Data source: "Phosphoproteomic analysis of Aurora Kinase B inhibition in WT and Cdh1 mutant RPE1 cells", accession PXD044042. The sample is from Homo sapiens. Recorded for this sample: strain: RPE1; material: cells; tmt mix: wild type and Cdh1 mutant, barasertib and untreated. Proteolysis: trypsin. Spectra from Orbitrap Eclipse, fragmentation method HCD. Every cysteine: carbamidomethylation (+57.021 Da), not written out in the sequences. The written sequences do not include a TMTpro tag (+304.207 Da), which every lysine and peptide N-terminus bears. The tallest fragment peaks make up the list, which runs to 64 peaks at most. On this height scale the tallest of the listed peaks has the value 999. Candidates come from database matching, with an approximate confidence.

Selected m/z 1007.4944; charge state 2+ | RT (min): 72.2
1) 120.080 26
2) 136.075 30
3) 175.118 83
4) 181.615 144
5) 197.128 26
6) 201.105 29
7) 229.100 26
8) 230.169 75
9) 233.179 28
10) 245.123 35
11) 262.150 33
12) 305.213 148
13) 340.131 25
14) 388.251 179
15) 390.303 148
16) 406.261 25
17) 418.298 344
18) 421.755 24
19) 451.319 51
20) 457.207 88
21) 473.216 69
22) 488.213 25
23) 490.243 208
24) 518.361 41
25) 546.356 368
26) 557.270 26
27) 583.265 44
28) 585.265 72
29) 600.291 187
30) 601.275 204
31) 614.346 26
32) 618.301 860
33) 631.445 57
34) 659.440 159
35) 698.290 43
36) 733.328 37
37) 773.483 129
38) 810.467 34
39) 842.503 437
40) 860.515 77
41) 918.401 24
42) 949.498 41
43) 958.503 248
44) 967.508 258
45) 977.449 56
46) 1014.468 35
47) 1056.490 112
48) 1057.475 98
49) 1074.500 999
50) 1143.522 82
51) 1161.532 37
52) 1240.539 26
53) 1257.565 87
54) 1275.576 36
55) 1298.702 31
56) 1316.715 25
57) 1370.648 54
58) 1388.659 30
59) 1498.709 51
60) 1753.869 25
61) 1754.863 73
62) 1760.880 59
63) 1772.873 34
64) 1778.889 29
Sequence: LQINS[Phospho]PPFDQPMSR
Confidence in the match: 99%
Modifications: phosphorylation on S5 | Calculated mass: 2012.9716 Da | Error: +1.3 ppm | Matched intensity: 78% | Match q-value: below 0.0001 | From protein: Cyclin-dependent kinase 17 (CDK17, Q00537) | Residues: 161-174 | Species: Homo sapiens | Neutral mass: 2012.974 Da | Stretches of unproven order: P7-F8, P11-M12
Interpreted peaks: 175.118 (y1) | 262.150 (y2) | 490.243 (y4) | 618.301 (y5) | 733.328 (y6) | 977.449 (y8) | 1074.500 (y9) | 418.298 (b1) | 546.356 (b2) | 659.440 (b3) | 773.483 (b4) | 245.123 (y2-17) | 473.216 (y4-17) | 600.291 (y5-18) | 601.275 (y5-17) | 1056.490 (y9-18) | 1057.475 (y9-17) | 1143.522 (y10-98) | 1257.565 (y11-98) | 1370.648 (y12-98) | 1498.709 (y13-98) | 842.503 (b5-98) | 1298.702 (b9-98) | 390.303 (a1) | 518.361 (a2) | 631.445 (a3) | 958.503 (parent-98(2+)) | 201.105 (internal PM-28) | 229.100 (internal PM) | 457.207 (internal PPFD) | 488.213 (internal PFDQ) | 585.265 (internal PPFDQ) | 120.080 (imm(F)) | 305.213 (intact tag)